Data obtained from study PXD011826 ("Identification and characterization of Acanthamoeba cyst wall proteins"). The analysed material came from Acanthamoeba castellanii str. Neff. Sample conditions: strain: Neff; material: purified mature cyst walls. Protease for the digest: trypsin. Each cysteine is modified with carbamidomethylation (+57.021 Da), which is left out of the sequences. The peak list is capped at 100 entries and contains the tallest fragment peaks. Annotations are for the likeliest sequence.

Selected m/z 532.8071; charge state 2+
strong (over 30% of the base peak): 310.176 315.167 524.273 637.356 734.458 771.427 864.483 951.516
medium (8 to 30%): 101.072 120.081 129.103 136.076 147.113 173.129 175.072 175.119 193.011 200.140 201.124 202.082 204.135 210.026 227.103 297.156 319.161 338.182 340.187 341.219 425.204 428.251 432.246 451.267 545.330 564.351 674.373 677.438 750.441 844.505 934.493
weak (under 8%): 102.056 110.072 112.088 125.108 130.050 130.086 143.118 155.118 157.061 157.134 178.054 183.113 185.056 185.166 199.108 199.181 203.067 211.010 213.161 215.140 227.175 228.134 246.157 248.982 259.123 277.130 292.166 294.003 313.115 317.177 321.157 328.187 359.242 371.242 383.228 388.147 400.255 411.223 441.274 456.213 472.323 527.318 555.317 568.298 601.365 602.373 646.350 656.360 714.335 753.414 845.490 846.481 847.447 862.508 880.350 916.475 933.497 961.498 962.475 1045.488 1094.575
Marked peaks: y1 +K at 147.113, y2 +Y at 310.176, y3 +D at 425.204, y4 +V at 524.273, y5 +L at 637.356, y6 +L at 750.441, y7 +N at 864.483, y8 +S at 951.516, b2 +LS at 201.124, b3 +N at 315.167, b4 +L at 428.251, y1-H2O at 129.103, y1-NH3 at 130.086, y2-H2O at 292.166, y7-H2O at 846.481, y8-H2O at 933.497, y8-NH3 at 934.493, b2-H2O at 183.113, b3-H2O at 297.156, b4-NH3 at 411.223, a2 at 173.129, a4 at 400.255, internal LVD at 328.187, internal NLL at 341.219, internal LLVD at 441.274, immonium Y at 136.076
Sequence: LSNLLVDYK [90%]
Modifications: none
Monoisotopic mass: 1063.5914 Da
Cleavages seen: 8 of 8
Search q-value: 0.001
Protein: Ribosomal protein L10, putative (ACA1_271380, L8GPQ3)
Location: 18-26
Observed mass: 1063.600 Da
Order not fixed by the main ion series: none
Likely interfering peptide: DSQGLLLYR [z=2] - y1 at 175.119, b2 at 203.067, y2 at 338.182, b4 at 388.147, y3 at 451.267, y4 at 564.351, y5 at 677.438, y6 at 734.458